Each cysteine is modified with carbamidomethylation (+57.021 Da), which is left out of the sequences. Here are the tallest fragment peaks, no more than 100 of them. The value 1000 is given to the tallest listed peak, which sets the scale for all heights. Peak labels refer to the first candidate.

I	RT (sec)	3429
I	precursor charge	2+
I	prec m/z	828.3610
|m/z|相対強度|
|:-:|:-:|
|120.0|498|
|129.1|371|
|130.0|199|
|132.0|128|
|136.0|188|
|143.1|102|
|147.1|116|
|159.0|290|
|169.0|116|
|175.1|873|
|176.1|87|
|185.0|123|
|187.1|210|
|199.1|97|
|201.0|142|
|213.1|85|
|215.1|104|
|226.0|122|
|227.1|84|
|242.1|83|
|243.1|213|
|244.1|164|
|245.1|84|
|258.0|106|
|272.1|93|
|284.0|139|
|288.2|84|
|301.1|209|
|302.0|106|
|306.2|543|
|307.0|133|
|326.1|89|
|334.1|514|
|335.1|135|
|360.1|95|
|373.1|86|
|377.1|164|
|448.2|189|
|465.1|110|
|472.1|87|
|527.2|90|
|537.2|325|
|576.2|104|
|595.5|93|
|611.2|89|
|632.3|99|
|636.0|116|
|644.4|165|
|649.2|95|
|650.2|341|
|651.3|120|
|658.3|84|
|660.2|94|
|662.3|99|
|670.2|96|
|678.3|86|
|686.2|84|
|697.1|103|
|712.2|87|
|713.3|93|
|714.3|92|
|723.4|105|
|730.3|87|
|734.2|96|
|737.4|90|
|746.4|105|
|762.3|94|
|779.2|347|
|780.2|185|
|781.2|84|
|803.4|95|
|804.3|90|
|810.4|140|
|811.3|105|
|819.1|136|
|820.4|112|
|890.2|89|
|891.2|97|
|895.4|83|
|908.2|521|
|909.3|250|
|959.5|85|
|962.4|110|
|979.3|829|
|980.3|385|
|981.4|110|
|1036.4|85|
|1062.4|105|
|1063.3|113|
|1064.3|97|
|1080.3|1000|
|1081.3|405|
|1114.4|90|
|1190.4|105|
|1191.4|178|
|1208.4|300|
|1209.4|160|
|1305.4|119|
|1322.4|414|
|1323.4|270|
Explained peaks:
ion	m/z
y1 +R	175.1
y3 +SD	377.1
y4 +C	537.2
y5 +L	650.2
y6 +E	779.2
y7 +E	908.2
y8 +A	979.3
y9 +T	1080.3
y10 +Q	1208.4
y11 +N	1322.4
b2 +FW	334.1
b3 +N	448.2
b4 +Q	576.2
y2-18	272.1
y7-17	891.2
y9-17	1063.3
y10-18	1190.4
b5-17	660.2
b6-18	730.3
a2	306.2
a5	649.2
immonium W	159.0
y5 13C	651.3
y6 13C	780.2
y7 13C	909.3
y8 13C	980.3
y9-17 13C	1064.3
y9 13C	1081.3
y10 13C	1209.4
y11 13C	1323.4
Putative peptide: FWNQTAEELCSDR
Assignment confidence: very strong
Could also be: nothing close
PTMs: only the fixed ones; Formula: C70H102N20O25S; Monoisotopic mass: 1654.7046 Da; Error: +1.7 ppm; Bonds covered: 10 of 12; Taxon: Exaiptasia diaphana; Order not fixed by the main ion series: F1-W2, S11-D12

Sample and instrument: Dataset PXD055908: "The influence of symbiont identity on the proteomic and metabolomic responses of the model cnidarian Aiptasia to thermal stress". Source organism: Exaiptasia diaphana. The sample: material: host tissue fraction (symbionts removed). Digestion protease: trypsin. Instrument: Orbitrap Fusion Lumos (fragmentation by HCD). Fragments were measured at unit resolution, so match them within 0.5 m/z.